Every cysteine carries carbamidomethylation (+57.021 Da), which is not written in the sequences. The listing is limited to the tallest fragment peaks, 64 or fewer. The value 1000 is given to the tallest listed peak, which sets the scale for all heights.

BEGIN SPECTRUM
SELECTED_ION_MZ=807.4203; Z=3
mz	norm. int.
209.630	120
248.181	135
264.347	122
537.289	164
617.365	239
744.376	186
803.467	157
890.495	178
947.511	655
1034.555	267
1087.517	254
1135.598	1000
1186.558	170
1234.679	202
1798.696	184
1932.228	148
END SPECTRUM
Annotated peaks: y5 at 617.37 | b7 at 744.38 | y7 at 803.47 | y8 at 890.50 | y9 at 947.51 | y10 at 1034.56 | b10 at 1087.52 | y11 at 1135.60 | y12 at 1234.68
Peptide matches:
1. AGQTCLIVEDVVTSGSSVLETVR (confidence 90%)
PTMs: only the fixed ones
Elemental formula: C101H174N28O38S
Mass error: +5.2 ppm
Intensity explained: 75%
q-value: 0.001
From protein: Uridine 5'-monophosphate synthase (LOC113492106, A0A7E5VAA5)
Species: Trichoplusia ni
Measured neutral mass: 2419.239 Da
Residues the ladder does not order: A1-I7, V8-D10, S17-V18, L19-R23

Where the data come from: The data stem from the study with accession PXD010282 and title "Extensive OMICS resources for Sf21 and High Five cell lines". Species listed for the study: Spodoptera frugiperda and Trichoplusia ni. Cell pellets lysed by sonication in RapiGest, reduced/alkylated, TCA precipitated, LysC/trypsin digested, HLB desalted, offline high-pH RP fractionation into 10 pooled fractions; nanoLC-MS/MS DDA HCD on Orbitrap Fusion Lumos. Sample conditions: strain: High Five; material: cells; extract: tryptic peptides, high pH reversed-phase prefractionated; method: MaxQuant Andromeda peak list, HCD FTMS. Protease for the digest: trypsin. The peak lists were processed by MaxQuant, which moves fragments of known charge to their 1+ m/z.